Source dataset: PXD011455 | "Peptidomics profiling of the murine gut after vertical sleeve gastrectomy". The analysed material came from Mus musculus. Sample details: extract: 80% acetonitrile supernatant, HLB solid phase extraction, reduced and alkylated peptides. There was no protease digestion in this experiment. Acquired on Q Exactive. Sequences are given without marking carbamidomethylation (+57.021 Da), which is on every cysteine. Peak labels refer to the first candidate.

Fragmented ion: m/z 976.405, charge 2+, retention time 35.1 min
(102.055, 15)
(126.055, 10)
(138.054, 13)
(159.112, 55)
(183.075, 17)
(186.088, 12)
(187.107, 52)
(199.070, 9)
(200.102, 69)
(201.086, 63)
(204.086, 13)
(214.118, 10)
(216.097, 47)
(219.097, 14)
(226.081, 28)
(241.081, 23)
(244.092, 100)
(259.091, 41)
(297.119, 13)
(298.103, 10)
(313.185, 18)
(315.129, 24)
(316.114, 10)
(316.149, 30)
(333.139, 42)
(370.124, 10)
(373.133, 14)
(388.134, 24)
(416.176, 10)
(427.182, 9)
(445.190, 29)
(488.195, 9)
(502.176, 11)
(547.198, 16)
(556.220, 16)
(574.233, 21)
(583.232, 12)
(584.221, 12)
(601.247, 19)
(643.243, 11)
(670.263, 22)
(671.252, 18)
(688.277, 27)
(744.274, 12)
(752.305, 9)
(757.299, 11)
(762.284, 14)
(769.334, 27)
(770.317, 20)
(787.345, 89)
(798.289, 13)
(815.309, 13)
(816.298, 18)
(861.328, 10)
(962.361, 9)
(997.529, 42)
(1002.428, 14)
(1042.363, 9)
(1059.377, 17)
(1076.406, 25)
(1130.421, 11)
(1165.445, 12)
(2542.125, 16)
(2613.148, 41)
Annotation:
mz,ion
219.097,y2 +EA
333.139,y3 +N
1165.445,y11
187.107,b2 +SV
316.149,b3 +E
445.190,b4 +E
574.233,b5 +E
688.277,b6 +N
787.345,b7 +V
1002.428,b9 +NT
201.086,y2-H2O
315.129,y3-H2O
316.114,y3-NH3
488.195,y5-NH3
601.247,y6-H2O
427.182,b4-H2O
556.220,b5-H2O
670.263,b6-H2O
671.252,b6-NH3
769.334,b7-H2O
770.317,b7-NH3
159.112,a2
186.088,int AN
214.118,int NV
216.097,int NT
226.081,int EN-H2O
241.081,int EE-H2O
244.092,int EN
259.091,int EE
370.124,int EEE-H2O
373.133,int EEN
388.134,int EEE
416.176,int TANE
502.176,int EEEN
102.055,E immonium
Top candidate: SVEEENVNTDDTNTANEA
Chance of being right: 0.99
Close rivals: none
Modified residues: none; Monoisotopic mass: 1950.7927 Da; Share of listed intensity explained: 66%; Bonds covered: 9 of 17; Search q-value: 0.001; From protein: Mucin-like protein 2 (Mucl2, P02815); Location: 60-77; Taxon: Mus musculus; Neutral mass: 1950.795 Da